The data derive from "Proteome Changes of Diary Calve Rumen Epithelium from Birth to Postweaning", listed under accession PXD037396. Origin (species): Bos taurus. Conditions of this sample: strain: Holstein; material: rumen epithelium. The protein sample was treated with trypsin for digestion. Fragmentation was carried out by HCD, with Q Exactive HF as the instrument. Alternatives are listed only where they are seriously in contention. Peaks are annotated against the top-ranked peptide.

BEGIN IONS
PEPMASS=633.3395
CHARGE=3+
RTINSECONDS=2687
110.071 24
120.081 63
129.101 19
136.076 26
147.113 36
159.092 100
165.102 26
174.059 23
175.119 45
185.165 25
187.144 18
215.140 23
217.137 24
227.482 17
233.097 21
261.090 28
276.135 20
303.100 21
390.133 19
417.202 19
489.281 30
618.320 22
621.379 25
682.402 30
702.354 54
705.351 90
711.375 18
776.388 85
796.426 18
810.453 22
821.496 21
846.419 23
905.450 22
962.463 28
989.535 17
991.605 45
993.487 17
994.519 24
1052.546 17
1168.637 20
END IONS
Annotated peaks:
- y(1), 147.113
- y(6), 711.375
- y(7), 810.453
- b(7), 702.354
- b(8)++, 417.202
- y(1)-H2O, 129.101
- y(9)-NH3++, 489.281
- imm. H, 110.071
Match: HGLPPAEMAALVEHINAK
How sure: fairly high, 90%
Elemental formula: C84H136N24O24S
Calculated monoisotopic mass: 1896.9880 Da
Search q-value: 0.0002
Measured neutral mass: 1896.997 Da